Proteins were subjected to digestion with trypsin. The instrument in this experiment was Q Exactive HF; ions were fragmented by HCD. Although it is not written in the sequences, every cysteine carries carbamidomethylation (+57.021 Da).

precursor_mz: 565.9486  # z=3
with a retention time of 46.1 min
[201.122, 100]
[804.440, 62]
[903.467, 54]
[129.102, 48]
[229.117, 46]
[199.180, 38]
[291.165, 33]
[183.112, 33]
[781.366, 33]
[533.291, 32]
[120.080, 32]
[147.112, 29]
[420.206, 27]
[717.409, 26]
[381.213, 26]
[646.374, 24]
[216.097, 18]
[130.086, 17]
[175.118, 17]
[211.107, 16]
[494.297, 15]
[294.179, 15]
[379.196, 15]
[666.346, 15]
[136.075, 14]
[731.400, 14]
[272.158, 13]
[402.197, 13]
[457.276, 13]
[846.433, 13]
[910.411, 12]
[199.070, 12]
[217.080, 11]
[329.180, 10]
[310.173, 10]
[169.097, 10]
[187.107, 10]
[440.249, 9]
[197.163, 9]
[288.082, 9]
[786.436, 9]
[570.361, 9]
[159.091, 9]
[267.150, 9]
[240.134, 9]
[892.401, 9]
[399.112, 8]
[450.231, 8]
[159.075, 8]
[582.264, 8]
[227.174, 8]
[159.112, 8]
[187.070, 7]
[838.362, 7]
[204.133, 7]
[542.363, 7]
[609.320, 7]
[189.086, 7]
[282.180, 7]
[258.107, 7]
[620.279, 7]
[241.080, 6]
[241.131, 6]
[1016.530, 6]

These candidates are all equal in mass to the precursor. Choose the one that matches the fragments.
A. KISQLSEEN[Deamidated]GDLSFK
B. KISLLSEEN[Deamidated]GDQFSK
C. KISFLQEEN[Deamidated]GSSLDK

Candidate A: KISQLSEEN[Deamidated]GDLSFK.

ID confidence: 99%
Fragment matches:
  120.08 immonium F
  129.10 y1-H2O
  130.09 y1-NH3
  147.11 y1
  288.08 internal-N[Deamidated]GD
  294.18 y2
  329.18 internal-ISQ
  381.21 y3
  440.25 b4-NH3
  457.28 b4
  494.30 y4
  542.36 a5
  570.36 b5
  609.32 y5
  620.28 y11^2
  666.35 y6
  781.37 y7
  786.44 b7
  892.40 y8-H2O
  910.41 y8